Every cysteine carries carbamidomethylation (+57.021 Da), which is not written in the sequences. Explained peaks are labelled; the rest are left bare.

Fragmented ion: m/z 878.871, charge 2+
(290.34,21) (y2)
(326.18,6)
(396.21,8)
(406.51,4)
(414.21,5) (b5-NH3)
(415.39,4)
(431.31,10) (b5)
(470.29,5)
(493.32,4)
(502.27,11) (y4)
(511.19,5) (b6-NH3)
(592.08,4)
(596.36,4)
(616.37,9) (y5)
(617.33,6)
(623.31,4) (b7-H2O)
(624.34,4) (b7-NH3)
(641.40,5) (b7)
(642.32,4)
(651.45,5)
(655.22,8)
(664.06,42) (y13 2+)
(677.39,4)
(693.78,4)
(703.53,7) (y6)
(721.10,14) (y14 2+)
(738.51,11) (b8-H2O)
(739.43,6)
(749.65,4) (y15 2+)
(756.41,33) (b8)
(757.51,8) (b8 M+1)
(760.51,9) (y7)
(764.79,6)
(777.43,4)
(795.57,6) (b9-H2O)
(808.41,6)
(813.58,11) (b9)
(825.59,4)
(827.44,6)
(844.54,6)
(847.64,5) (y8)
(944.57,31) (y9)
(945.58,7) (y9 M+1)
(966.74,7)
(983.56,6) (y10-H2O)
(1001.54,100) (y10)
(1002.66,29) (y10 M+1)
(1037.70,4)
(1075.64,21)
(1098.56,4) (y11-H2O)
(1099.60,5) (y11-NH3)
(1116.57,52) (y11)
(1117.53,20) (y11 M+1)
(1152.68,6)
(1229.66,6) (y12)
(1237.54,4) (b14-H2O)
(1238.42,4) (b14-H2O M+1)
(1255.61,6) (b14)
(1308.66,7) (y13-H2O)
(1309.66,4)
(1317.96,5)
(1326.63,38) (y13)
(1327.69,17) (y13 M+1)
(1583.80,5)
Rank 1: SGDGNPIDGPSGSNPDDR (confidence 99%)
PTMs: none; Monoisotopic mass: 1755.7296 Da; Matched intensity: 78%; Cleavages seen: 13 of 17; Observed mass: 1755.727 Da

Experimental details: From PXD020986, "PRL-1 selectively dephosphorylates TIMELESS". Sample from Drosophila melanogaster. The sample: strain: S2; material: cells, immunoprecipitated gel band. Digestion was done with trypsin. Fragmentation by CID; spectra measured on LTQ Orbitrap Elite. Low-resolution MS/MS; allow 0.5 m/z on fragment masses.